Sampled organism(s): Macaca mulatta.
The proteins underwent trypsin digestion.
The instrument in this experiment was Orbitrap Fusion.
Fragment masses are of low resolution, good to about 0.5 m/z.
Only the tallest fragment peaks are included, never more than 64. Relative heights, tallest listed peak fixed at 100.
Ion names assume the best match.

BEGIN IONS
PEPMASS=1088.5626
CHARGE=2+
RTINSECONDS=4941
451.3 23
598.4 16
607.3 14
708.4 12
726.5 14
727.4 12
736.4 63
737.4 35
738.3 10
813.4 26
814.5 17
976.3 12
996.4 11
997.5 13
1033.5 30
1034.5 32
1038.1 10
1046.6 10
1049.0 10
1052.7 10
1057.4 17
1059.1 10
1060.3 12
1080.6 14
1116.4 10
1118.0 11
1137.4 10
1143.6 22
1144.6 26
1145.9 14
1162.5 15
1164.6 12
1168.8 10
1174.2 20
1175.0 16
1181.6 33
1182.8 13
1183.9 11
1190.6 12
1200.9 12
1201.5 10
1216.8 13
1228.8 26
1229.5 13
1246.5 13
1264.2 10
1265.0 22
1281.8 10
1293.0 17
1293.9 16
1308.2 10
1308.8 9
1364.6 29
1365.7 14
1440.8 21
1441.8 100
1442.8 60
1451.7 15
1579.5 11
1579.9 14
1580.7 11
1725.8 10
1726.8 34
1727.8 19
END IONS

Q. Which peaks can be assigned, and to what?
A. 598.4 y2 +FK[+304.2071], 726.5 y4 +GA, 813.4 y5 +S, 1033.5 y7 +GY, 1440.8 y10 +PYF, 607.3 b3 +[+304.2071]-SSQ, 736.4 b4 +E, 996.4 b6 +PY, 1143.6 b7 +F, 1725.8 b13, 451.3 y1 or a2, 708.4 a4 or y4-H2O, 737.4 b4 iso1, 814.5 y5 iso1

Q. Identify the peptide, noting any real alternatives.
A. [+304.2071]-SSQEPYFGYSGAFK[+304.2071] [very strong, 99%]

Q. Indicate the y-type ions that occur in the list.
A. y2, y4, y5, y7 and y10.